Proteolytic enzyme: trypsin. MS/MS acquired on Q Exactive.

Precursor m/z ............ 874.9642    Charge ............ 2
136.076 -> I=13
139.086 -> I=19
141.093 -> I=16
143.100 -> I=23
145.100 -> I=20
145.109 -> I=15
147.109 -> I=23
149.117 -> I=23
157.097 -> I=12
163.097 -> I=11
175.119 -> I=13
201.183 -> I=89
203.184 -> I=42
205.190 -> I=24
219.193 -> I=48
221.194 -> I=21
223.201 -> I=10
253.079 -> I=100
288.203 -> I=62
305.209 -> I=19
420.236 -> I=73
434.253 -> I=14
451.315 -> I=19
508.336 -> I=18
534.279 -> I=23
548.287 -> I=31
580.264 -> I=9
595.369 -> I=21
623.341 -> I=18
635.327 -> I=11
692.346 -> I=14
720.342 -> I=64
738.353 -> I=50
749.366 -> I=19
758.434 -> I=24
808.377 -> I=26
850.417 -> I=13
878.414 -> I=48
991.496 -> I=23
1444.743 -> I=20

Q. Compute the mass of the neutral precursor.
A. Subtract 1.00728 from the m/z and multiply the result by 2: 1747.914 Da.

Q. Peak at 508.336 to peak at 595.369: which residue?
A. It works out to 87.033, which fits serine (S) (residue mass 87.032).

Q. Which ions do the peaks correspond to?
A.
- y1 +K[+304.2054], 451.315
- y2 +G, 508.336
- y3 +S, 595.369
- y4 +Y, 758.434
- b1 +[+304.2054]-D, 420.236
- b2 +N, 534.279
- b3 +T, 635.327
- b4 +N, 749.366
- b5 +E, 878.414
- b6 +I, 991.496
- a5, 850.417
- imm(Y), 136.076
- whole tag, 305.209

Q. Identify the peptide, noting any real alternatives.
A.
1. [+304.2054]-DNTNEIYSGK[+304.2054] [99%]

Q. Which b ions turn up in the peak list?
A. b1, b2, b3, b4, b5 and b6.

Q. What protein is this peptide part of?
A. Integrin beta-1 (ITGB1, P05556), residues 542 to 551.

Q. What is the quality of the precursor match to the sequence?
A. That is an error of -3.6 ppm, since the calculated m/z is 874.9674.